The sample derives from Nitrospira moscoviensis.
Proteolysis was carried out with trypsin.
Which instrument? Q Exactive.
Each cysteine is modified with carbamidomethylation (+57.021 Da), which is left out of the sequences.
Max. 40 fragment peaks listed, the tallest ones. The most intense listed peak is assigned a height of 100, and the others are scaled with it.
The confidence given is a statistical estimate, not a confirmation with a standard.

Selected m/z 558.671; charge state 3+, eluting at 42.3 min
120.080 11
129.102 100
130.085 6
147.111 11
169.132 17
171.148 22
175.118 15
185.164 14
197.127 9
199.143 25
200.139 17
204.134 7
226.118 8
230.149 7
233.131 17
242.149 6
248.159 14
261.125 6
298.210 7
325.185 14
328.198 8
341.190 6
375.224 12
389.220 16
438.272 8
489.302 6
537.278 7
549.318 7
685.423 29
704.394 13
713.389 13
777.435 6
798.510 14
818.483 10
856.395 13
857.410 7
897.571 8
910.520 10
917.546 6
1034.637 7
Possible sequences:
  AKQAGLAHVLPVGAITK (confidence 99%)
PTMs: none | Calculated mass: 1672.9988 Da | Matched intensity: 51% | Bond coverage: 9 of 16 | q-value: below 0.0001 | Source protein: Dihydroorotase (pyrC, A0A0K2GFT9) | Residues: 112-128 | Protein's organism: Nitrospira moscoviensis | Residues the ladder does not order: A1-K2, A4-A7, P11-V12, G13-I15
Identified fragments: 129.102 (y1-H2O); 685.423 (y7); 200.139 (b2); 389.220 (b8 2+); 325.185 (internal PVGA); 798.510 (y8); 248.159 (y2); 147.111 (y1); 328.198 (b3); 897.571 (y9); 438.272 (internal PVGAI); 230.149 (y2-H2O); 1034.637 (y10); 242.149 (internal AGL); 489.302 (y5); 777.435 (b8); 130.085 (y1-NH3)